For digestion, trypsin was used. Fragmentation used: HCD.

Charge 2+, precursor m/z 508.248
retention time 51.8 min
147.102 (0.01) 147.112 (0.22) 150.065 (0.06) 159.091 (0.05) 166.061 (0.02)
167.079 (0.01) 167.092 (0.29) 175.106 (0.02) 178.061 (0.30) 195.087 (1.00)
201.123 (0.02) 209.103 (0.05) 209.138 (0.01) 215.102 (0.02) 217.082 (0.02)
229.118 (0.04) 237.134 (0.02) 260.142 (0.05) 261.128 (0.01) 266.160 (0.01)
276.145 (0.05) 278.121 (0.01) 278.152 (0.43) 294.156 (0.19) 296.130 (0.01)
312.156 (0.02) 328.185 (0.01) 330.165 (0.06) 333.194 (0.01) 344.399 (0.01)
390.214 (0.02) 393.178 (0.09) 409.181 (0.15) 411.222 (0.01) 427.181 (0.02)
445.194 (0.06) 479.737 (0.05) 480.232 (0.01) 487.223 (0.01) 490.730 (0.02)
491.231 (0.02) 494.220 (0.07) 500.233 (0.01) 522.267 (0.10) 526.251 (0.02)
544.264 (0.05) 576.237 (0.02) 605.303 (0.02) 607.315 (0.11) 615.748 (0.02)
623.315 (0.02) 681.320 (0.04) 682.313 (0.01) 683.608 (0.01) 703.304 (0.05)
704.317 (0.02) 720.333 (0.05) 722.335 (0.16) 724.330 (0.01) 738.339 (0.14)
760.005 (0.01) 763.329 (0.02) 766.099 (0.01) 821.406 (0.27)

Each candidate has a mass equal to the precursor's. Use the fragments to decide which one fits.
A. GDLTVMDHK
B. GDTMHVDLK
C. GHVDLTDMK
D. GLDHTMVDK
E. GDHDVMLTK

The answer is C, GHVDLTDMK. Count the b and y ions that match: 2 for A, 2 for B, 15 for C, 2 for D and 2 for E.

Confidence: confident, 99%
Peaks accounted for:
y1	147.112
y2	278.152
y3	393.178
y4	494.220
y5	607.315
y6	722.335
y7	821.406
y8^2	479.737
b2	195.087
b3	294.156
b4	409.181
b5	522.267
b6	623.315
b6^2	312.156
b7	738.339
y2-H2O	260.142
y2-NH3	261.128
b3-H2O	276.145
b6-H2O	605.303
b7-H2O	720.333
a2	167.092
a3	266.160
int DL-CO	201.123
int HV-CO	209.138
int VD	215.102
int TD	217.082
int DL	229.118
int HV	237.134
int VDL	328.185
int DLT	330.165
int DLTD	445.194